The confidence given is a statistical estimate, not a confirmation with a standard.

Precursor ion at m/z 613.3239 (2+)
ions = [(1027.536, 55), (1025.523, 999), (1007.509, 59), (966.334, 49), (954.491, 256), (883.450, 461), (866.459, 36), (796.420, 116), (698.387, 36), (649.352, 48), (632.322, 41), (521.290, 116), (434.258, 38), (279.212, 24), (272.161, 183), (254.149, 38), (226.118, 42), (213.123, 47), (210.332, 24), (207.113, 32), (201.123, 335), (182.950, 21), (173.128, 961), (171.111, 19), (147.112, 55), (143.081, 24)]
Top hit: TVAASFQSTSVK (99%)
Formula: C53H88N14O19 | Error: -1.4 ppm | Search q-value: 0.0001 | Protein's organism: Homo sapiens | Observed mass: 1224.633 Da | Peptide ends: one end was not made by the enzyme | Residues the ladder does not order: T1-V2, T9-V11
Peak assignments:
ion	m/z
y10	1025.523
a2	173.128
y8	883.450
b2	201.123
y9	954.491
b3	272.161
y5	521.290
y7	796.420
y10-H2O	1007.509
y1	147.112
y6	649.352
y6-NH3	632.322
b3-H2O	254.149
y4	434.258
internal AA	143.081
internal VA	171.111

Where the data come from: Species sampled: Homo sapiens. Cleaved with trypsin. Instrument of acquisition: Q Exactive. These are deconvoluted peaks, so an ion of higher charge, the precursor included, can appear at its 1+ m/z.